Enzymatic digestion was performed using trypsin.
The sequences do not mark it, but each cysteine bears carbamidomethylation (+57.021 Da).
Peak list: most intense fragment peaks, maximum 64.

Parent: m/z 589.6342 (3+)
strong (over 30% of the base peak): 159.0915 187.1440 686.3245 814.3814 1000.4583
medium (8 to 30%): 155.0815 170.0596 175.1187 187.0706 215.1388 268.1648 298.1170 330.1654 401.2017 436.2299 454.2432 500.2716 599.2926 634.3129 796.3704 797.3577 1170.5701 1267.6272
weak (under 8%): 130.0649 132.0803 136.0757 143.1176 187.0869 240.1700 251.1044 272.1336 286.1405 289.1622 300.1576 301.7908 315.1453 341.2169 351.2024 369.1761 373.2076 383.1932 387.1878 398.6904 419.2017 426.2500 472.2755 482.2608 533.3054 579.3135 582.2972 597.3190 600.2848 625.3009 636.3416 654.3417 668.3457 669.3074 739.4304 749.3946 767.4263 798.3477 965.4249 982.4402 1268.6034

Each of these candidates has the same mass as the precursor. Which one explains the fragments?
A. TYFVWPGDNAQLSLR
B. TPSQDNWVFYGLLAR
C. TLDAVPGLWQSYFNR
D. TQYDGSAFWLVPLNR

C, sequence TLDAVPGLWQSYFNR. Per candidate, the matched b and y ions number 1 for A, 2 for B, 17 for C and 3 for D.

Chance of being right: 99%
Annotated peaks:
mz,ion
136.0757,immonium Y
155.0815,int(PG)
159.0915,immonium W
175.1187,y1
187.0706,int(DA)
187.1440,a2
215.1388,b2
251.1044,int(SY)
268.1648,int(AVP)
272.1336,y2-NH3
286.1405,int(DAV)
289.1622,y2
300.1576,int(LDA)
315.1453,int(WQ)
330.1654,b3
373.2076,a4
383.1932,b4-H2O
398.6904,y6-H2O++
401.2017,b4
419.2017,y3-NH3
436.2299,y3
454.2432,int(PGLW)
472.2755,a5
482.2608,b5-H2O
500.2716,b5
579.3135,b6-H2O
597.3190,b6
599.2926,y4
625.3009,y10-H2O++
634.3129,y10++
636.3416,b7-H2O
654.3417,b7
686.3245,y5
739.4304,a8
767.4263,b8
796.3704,y6-H2O
797.3577,y6-NH3
814.3814,y6
982.4402,y7-H2O
1000.4583,y7
1170.5701,y9
1267.6272,y10